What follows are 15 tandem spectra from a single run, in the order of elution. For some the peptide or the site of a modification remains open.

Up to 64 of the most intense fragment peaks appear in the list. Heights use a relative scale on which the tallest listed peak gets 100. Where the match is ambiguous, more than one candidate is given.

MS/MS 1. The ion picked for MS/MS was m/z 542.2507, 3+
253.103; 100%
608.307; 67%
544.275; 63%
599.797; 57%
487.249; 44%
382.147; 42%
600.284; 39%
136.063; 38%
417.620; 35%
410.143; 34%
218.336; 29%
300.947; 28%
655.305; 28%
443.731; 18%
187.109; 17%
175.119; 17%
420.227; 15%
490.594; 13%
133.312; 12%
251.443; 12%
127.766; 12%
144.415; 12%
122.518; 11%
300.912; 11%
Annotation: -
Proposed sequence: no confident match

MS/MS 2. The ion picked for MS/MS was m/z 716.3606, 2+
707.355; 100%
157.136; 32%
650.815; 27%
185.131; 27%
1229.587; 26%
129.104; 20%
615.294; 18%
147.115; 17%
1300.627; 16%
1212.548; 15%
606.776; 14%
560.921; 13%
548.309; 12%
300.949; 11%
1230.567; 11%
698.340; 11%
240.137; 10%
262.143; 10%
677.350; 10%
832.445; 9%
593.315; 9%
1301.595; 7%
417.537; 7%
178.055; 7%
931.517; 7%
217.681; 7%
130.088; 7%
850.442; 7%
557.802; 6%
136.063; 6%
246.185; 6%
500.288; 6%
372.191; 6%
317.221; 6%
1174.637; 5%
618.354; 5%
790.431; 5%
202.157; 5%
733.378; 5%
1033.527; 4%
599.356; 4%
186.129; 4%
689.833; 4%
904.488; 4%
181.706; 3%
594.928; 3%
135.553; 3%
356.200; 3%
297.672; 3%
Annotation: -
Proposed sequence: unknown

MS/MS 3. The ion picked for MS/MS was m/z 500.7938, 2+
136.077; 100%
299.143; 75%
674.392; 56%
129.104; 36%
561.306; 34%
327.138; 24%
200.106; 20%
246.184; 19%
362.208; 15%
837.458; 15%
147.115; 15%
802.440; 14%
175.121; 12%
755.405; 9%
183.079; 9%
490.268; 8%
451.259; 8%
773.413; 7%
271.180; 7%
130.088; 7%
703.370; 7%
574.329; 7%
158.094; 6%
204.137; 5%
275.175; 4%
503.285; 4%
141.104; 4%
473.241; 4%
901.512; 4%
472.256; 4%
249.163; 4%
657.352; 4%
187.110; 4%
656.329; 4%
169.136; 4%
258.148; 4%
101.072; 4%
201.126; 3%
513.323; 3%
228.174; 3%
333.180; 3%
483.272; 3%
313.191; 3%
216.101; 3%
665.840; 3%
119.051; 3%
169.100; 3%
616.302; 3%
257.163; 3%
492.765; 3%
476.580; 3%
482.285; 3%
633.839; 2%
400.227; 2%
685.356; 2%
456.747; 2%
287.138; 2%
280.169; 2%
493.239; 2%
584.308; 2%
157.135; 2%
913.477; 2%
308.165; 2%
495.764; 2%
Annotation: -
Proposed sequence: unknown

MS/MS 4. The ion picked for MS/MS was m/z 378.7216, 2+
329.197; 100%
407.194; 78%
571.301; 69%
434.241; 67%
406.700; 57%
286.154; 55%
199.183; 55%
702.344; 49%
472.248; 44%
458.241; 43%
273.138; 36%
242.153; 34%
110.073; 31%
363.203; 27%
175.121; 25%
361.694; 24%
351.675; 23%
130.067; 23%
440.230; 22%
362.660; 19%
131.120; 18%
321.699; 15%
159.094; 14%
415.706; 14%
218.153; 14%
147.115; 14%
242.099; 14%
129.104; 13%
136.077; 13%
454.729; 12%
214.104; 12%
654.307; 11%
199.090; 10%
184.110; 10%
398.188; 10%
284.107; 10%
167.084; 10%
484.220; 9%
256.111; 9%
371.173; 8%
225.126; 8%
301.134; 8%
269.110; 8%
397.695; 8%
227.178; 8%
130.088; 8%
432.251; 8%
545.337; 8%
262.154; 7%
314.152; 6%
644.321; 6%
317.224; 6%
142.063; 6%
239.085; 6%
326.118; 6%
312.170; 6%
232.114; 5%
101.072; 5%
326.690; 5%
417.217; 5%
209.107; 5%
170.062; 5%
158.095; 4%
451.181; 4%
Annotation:
| m/z | ion |
|---|---|
| 147.115 | y1 +K |
| 218.153 | y2 +A |
| 317.224 | y3 +V |
| 432.251 | y4 +D |
| 545.337 | y5 +I |
| 321.699 | y6(2+) +P |
| 129.104 | y1-18 |
| 130.088 | y1-17 |
| 184.110 | a2 |
Proposed sequence: NPIDVAK (probable)

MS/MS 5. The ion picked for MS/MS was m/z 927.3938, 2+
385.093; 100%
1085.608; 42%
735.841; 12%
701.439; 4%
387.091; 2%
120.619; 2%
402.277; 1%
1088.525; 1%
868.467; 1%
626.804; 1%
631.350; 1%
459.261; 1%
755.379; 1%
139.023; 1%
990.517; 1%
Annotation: -
Proposed sequence: no reliable match

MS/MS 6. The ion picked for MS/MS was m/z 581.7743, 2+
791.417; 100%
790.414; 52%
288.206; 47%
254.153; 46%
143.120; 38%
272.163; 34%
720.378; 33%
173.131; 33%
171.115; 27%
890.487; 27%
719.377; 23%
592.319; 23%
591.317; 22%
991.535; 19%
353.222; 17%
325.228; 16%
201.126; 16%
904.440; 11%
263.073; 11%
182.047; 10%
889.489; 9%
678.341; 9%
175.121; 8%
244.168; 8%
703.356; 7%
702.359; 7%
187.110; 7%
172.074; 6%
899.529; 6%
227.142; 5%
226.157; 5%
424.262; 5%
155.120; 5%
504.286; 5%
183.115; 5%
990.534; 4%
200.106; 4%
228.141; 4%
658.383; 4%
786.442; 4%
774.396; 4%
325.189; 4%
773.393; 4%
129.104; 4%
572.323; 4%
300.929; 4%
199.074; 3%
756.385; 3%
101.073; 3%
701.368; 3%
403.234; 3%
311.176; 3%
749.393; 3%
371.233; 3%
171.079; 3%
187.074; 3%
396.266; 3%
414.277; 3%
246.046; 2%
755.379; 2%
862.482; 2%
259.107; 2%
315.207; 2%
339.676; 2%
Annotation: -
Proposed sequence: not identified

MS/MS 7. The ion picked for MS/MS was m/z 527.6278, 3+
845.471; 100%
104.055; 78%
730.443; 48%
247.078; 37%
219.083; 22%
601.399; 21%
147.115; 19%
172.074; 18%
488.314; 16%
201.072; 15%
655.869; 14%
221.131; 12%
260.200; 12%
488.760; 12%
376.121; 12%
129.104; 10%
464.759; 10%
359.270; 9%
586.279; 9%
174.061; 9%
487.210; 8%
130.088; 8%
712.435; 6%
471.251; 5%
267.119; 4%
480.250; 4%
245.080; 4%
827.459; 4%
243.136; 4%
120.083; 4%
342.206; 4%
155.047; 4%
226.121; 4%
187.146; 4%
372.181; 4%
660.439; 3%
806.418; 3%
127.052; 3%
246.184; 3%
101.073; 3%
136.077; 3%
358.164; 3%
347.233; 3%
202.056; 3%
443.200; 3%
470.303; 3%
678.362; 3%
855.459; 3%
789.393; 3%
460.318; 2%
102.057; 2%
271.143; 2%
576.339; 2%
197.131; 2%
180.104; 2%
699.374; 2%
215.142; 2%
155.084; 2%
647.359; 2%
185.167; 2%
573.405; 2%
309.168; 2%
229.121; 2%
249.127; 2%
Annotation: -
Proposed sequence: unknown

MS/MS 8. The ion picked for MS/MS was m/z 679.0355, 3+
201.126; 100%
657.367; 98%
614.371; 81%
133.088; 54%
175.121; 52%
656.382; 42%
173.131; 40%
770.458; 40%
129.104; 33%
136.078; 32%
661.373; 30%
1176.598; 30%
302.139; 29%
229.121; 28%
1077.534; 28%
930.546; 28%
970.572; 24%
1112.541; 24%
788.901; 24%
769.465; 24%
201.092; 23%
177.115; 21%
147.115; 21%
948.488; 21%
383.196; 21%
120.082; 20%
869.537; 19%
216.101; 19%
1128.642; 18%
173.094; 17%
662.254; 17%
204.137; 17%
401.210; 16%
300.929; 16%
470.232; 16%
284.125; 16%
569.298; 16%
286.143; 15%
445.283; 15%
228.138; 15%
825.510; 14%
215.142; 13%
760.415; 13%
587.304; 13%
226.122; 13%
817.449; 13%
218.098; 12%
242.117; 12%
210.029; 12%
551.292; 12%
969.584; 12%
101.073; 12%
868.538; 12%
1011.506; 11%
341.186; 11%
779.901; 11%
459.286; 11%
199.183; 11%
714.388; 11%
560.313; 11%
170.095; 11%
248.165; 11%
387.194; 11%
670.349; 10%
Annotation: -
Proposed sequence: none found

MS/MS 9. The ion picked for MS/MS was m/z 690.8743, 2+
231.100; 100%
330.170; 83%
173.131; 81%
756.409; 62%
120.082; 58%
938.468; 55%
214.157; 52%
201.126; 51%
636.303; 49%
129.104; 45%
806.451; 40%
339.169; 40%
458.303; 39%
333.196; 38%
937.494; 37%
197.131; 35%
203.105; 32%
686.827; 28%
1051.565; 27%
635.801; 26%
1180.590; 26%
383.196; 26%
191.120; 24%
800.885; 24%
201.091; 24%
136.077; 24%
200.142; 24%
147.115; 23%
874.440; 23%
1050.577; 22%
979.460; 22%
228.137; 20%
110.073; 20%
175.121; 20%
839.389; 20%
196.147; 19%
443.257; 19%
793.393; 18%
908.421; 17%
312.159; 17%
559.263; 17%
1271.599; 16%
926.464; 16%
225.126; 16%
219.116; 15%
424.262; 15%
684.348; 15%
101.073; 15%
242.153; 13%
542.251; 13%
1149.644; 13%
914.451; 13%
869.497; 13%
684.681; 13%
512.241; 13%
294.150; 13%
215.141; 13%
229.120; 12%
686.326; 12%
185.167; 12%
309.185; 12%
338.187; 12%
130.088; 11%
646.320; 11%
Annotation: -
Proposed sequence: none found

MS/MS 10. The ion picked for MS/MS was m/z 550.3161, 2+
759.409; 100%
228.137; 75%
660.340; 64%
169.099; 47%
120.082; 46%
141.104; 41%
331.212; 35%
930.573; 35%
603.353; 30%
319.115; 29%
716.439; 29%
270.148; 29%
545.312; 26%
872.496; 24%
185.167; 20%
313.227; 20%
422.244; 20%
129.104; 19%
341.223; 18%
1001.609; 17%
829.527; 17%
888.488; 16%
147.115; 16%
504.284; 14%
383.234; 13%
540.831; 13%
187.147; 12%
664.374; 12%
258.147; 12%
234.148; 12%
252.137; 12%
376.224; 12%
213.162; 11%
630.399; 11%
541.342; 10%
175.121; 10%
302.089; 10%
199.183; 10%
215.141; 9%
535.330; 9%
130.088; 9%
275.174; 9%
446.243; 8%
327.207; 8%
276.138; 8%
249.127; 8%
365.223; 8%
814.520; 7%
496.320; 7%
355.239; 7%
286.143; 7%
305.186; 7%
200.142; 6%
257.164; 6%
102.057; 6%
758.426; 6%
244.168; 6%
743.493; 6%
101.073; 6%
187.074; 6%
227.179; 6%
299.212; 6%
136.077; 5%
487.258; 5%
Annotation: -
Proposed sequence: none found

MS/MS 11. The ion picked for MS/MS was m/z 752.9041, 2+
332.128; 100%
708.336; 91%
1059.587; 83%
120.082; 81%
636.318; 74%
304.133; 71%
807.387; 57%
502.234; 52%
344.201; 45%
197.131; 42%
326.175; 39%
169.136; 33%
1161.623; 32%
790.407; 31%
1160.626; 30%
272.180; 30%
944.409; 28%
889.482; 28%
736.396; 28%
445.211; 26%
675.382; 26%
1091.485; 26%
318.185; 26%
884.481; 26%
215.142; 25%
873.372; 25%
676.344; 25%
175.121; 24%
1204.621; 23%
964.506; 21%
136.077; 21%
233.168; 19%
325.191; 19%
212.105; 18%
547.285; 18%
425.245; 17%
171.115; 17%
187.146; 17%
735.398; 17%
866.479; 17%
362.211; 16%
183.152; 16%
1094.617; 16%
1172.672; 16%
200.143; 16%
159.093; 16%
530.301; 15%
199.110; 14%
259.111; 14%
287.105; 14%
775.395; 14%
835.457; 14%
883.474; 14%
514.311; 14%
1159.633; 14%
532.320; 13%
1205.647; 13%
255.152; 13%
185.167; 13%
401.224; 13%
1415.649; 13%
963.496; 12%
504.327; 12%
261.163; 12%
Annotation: -
Proposed sequence: no reliable match

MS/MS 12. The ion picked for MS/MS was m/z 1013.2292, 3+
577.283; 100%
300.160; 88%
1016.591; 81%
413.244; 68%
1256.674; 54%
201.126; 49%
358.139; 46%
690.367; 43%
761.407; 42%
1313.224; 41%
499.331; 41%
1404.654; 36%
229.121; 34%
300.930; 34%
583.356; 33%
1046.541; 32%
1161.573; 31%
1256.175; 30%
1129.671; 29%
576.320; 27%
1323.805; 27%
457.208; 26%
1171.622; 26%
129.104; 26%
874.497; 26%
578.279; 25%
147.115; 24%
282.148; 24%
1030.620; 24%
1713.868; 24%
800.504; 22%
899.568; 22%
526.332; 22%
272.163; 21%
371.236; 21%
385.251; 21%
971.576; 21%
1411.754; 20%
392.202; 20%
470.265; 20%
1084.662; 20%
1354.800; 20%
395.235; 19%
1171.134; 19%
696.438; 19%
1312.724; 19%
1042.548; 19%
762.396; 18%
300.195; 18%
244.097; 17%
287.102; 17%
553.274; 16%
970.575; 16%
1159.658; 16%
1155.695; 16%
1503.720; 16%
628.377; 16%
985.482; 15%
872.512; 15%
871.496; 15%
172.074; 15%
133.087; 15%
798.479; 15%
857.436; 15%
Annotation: -
Proposed sequence: unidentified

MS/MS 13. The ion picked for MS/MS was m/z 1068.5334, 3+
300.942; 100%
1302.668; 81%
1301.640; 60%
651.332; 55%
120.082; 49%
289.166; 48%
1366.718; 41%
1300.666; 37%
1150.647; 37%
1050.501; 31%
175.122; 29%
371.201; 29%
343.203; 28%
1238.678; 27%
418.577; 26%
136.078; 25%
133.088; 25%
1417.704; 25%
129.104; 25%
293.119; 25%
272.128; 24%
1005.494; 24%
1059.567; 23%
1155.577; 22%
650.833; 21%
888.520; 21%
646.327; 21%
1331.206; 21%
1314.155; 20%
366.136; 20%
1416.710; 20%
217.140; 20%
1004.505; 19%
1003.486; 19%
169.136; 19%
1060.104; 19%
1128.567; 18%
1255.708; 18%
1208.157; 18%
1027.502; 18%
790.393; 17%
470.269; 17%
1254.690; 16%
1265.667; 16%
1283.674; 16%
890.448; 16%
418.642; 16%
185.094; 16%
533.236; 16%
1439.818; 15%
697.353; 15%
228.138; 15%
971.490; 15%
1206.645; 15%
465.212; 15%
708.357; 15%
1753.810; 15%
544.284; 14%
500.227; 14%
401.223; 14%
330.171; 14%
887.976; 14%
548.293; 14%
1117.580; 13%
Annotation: -
Proposed sequence: no reliable match

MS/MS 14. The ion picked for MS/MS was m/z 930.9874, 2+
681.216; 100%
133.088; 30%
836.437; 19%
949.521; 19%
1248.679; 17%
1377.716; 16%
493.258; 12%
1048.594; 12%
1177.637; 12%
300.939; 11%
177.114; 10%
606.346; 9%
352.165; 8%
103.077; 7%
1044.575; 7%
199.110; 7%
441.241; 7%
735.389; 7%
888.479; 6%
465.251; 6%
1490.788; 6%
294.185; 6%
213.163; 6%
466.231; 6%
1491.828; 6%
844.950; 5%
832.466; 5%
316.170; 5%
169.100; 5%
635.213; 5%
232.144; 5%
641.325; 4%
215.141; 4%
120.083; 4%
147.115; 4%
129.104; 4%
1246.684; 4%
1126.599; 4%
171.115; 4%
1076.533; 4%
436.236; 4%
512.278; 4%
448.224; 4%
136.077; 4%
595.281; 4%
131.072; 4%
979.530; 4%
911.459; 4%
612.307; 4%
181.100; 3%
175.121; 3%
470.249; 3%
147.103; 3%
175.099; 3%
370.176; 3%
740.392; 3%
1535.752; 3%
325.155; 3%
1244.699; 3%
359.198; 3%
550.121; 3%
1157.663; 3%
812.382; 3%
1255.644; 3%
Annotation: -
Proposed sequence: unknown

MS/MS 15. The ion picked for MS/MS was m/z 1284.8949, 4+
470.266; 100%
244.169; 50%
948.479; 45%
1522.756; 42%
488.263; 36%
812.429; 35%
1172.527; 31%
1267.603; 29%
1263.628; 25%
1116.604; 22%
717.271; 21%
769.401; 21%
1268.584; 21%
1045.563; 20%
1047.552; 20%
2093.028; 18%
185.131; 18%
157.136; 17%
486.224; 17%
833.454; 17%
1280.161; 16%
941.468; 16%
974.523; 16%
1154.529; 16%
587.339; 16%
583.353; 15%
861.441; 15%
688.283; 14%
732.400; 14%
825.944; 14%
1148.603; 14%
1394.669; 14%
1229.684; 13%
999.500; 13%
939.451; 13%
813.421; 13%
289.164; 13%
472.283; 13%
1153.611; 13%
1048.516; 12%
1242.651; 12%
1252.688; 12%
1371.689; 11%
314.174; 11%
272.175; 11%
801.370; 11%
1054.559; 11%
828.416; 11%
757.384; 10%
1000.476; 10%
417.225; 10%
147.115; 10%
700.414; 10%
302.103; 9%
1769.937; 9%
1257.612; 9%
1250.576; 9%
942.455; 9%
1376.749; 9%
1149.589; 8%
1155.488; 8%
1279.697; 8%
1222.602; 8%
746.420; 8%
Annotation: -
Proposed sequence: none found

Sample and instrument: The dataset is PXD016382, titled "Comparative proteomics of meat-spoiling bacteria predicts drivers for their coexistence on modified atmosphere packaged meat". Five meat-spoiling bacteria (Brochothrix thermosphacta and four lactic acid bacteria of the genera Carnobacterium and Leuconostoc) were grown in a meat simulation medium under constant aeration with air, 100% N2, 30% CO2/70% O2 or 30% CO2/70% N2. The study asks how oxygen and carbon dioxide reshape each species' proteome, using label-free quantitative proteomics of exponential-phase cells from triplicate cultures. Sample details: material: bacterial cells; medium: meat simulation medium; time: exponential growth phase. Cleaved with trypsin. Instrument: Q Exactive HF-X (fragmentation by HCD).